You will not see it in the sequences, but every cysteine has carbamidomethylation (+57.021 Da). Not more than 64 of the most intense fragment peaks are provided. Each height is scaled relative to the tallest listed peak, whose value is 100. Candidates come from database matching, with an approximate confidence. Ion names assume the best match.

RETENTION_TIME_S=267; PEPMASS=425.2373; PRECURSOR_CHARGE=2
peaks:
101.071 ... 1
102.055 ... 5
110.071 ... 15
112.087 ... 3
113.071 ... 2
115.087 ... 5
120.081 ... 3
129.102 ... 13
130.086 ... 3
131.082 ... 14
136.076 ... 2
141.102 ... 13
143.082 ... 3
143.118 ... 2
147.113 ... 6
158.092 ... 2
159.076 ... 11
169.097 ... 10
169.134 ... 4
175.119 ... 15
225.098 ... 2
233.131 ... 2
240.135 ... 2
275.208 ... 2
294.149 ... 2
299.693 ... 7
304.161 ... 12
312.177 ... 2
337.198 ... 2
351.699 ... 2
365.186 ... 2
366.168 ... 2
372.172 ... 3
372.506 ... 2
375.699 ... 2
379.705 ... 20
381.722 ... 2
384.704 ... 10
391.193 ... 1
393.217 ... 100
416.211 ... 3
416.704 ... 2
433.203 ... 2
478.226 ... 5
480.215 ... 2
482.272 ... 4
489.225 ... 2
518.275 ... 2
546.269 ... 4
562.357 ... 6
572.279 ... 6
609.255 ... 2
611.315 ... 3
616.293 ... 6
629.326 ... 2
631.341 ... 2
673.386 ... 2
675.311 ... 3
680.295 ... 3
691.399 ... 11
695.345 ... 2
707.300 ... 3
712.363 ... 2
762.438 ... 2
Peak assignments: imm(E) 102.055, y1-H2O 129.102, y1-NH3 130.086, a2 131.082, y1 147.113, b2 159.076, y2 275.208, y6-H2O++ 337.198, y7++ 381.722, y5 562.357, y6-H2O 673.386, y6 691.399, y7 762.438
Top hit: SAESSLKK
Assignment confidence: confident
PTMs: none
Molecular formula: C35H64N10O14
Mass error: -0.4 ppm
Share of listed intensity explained: 20%
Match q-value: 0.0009
Order taken from the database: S4-L6

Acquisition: The protease used was trypsin. Spectra were acquired by HCD fragmentation; the instrument was Orbitrap Exploris 480.